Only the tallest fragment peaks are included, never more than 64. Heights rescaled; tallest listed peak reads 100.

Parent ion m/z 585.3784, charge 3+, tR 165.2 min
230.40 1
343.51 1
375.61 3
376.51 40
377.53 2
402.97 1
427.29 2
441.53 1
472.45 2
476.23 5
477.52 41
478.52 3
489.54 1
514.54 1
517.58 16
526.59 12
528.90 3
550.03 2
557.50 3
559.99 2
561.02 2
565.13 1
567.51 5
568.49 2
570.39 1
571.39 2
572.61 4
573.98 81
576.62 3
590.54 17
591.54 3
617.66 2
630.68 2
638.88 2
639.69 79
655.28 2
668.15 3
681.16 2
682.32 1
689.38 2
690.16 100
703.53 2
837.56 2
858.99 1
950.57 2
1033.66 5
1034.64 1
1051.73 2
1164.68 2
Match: [TMT6plex]-LLFSFLTLITK[TMT6plex] - confident, 99%
Chemical formula: C81[13C]8H146N14[15N]2O19
Calculated monoisotopic mass: 1753.1159 Da
Intensity explained: 89%
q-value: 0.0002
Organism: Homo sapiens
Neutral mass: 1753.113 Da
Order not fixed by the main ion series: L1-F3, S4-L6
Ions assigned:
| m/z | ion |
|---|---|
| 376.51 | y1 |
| 377.53 | y1 13C |
| 476.23 | b6 2+ |
| 477.52 | y2 |
| 478.52 | y2 13C |
| 517.58 | b7-H2O 2+ |
| 526.59 | b7 2+ |
| 567.51 | y8-H2O 2+ |
| 572.61 | y3-H2O |
| 573.98 | b8-H2O 2+ |
| 576.62 | y8 2+ |
| 590.54 | y3 |
| 591.54 | y3 13C |
| 630.68 | b9-H2O 2+ |
| 639.69 | b9 2+ |
| 681.16 | b10-H2O 2+ |
| 690.16 | b10 2+ |
| 1033.66 | b7-H2O |
| 1034.64 | b7-H2O 13C |
| 1051.73 | b7 |

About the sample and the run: Source organism: Homo sapiens. Proteins were proteolysed with trypsin. Which instrument and fragmentation? Orbitrap Fusion Lumos and CID. Fragments were measured at unit resolution, so match them within 0.5 m/z.